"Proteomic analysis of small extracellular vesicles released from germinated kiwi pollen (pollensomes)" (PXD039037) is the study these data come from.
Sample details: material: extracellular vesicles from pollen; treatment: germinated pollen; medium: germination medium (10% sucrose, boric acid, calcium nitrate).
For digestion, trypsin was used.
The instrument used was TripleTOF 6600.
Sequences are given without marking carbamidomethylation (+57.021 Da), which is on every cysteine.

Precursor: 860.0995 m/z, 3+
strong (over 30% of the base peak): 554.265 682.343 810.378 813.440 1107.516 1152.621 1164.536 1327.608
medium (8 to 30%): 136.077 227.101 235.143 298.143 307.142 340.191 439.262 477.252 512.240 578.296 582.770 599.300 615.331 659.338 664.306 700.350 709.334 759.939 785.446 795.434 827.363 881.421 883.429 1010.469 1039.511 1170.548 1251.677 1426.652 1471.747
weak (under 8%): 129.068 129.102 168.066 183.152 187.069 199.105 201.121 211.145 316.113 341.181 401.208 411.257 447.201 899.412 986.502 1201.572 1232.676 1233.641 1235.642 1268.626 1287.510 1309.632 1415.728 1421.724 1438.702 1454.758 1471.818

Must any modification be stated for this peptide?
No, nothing to report.

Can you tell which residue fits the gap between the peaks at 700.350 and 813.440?
The peaks are 113.090 apart, matching leucine or isoleucine (L/I) with residue mass 113.084.

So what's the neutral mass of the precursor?
Neutral mass = 3 × (m/z − 1.00728) = 2577.277 Da.

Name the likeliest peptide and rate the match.
1) TLGEEIGIPIEVYGPEATMTGICK | very high, 99%

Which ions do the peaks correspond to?
1164.536 y11
1107.516 y10
813.440 b8
810.378 y7
554.265 y10^2
1152.621 b11
1327.608 y12
682.343 b7-H2O
136.077 imm Y
883.429 y16^2
664.306 y12^2
700.350 b7
1251.677 b12
709.334 y6
578.296 y5
1426.652 y13
795.434 b8-H2O
227.101 internal PE
881.421 y8
1010.469 y9
477.252 y4
512.240 b5-H2O
659.338 internal PIEVYG
1471.747 b14
307.142 y2
582.770 y11^2
316.113 internal GEE
401.208 b4
129.102 y1-H2O
187.069 internal GE
211.145 internal IP

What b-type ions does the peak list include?
b4, b7, b8, b11, b12 and b14.

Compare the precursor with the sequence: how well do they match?
The expected m/z is 860.0975, making the error +2.3 ppm.

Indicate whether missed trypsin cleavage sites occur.
None were missed.

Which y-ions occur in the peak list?
y2, y4, y5, y6, y7, y8, y9, y10, y11, y12, y13 and y16.